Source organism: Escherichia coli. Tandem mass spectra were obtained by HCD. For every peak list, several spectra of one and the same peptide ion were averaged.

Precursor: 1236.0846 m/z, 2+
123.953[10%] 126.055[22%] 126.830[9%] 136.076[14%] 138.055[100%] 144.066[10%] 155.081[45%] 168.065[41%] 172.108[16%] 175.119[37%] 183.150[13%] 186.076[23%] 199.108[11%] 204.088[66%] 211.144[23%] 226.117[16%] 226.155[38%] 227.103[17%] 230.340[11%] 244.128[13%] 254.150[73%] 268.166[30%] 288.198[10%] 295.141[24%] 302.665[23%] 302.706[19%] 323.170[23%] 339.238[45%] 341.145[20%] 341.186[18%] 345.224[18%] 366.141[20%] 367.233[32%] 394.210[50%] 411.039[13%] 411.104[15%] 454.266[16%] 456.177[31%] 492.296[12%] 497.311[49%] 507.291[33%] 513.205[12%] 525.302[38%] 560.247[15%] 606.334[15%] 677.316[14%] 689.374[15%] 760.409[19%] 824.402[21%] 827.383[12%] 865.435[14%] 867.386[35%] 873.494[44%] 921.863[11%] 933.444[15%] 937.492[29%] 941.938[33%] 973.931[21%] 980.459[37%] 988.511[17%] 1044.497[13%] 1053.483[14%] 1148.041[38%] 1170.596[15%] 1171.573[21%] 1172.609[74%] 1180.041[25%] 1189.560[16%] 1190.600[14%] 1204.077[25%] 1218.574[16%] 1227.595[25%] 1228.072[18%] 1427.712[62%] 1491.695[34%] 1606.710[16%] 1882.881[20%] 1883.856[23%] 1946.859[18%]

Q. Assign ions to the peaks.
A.
ion	m/z
y1	175.119
a2	183.150
b2	211.144
GVS-H2O internal	226.117
GVS internal	244.128
PGV internal	254.150
b3	268.166
y2	288.198
a4	339.238
PEN internal	341.145
PGVS internal	341.186
y3	345.224
b4	367.233
b5	454.266
PENN[Deamidated] internal	456.177
y4	492.296
a6	497.311
b6-H2O	507.291
b6	525.302
y5	606.334
y6-CH4SO	689.374
y7-CH4SO	760.409
y7	824.402
b9	865.435
y8-CH4SO	873.494
y8	937.492
y18-CH4SO++	941.938
y18++	973.931
b10	980.459
y9-CH4SO	988.511
y10-H2O	1171.573
y10	1189.560
precursor-CH4SO++	1204.077
y14-CH4SO	1427.712
y14	1491.695
y15	1606.710
y18-CH4SO	1882.881
y18-CH4SO 13C	1883.856
y18	1946.859

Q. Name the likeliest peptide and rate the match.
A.
1. IPGVSAPENN[Deamidated]GTGSHDLAM[Oxidation]NFGIR (confidence 0.98)